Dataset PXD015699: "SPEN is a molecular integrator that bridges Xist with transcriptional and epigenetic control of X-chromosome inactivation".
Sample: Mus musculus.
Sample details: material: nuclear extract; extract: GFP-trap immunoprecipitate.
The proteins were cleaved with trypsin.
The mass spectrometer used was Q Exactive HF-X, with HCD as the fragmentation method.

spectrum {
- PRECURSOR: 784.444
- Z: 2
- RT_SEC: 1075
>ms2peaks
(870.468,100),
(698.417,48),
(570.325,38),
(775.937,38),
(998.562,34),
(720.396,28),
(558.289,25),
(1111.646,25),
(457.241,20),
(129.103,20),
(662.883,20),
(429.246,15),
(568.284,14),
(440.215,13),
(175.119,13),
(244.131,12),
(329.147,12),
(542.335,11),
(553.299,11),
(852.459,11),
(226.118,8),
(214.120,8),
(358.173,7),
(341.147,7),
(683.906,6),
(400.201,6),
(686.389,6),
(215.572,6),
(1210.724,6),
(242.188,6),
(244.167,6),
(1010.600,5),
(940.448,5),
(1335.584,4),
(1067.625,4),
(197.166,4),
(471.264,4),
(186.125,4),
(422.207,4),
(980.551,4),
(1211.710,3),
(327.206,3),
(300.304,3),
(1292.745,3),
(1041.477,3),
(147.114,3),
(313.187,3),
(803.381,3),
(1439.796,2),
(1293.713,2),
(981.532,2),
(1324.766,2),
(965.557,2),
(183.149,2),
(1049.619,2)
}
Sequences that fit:
1) KDNVLKPSKGPQEK, secure, 99%
Mods: none | Theoretical neutral mass: 1566.8730 Da | Protein: E3 ubiquitin-protein ligase RBBP6 (Rbbp6, P97868) | Protein's organism: Mus musculus | Observed mass: 1566.873 Da | Order not fixed by the main ion series: P7-S8, P11-Q12
Identified fragments: 147.114: y1, 558.289: y5, 686.389: y6, 870.468: y8, 998.562: y9, 1111.646: y10, 1210.724: y11, 1324.766: y12, 662.883: y12²⁺, 1439.796: y13, 720.396: y13²⁺, 244.131: b2, 358.173: b3, 457.241: b4, 570.325: b5, 698.417: b6, 1010.600: b9, 1067.625: b10, 1292.745: b12, 129.103: y1-H2O, 852.459: y8-H2O, 980.551: y9-H2O, 981.532: y9-NH3, 226.118: b2-H2O, 341.147: b3-NH3, 440.215: b4-NH3, 553.299: b5-NH3, 1049.619: b10-H2O, 429.246: a4, 542.335: a5, 775.937: prec-NH3²⁺, 186.125: int(KG), 214.120: int(NV), 242.188: int(LK), 313.187: int(KPS), 327.206: int(NVL), 329.147: int(DNV)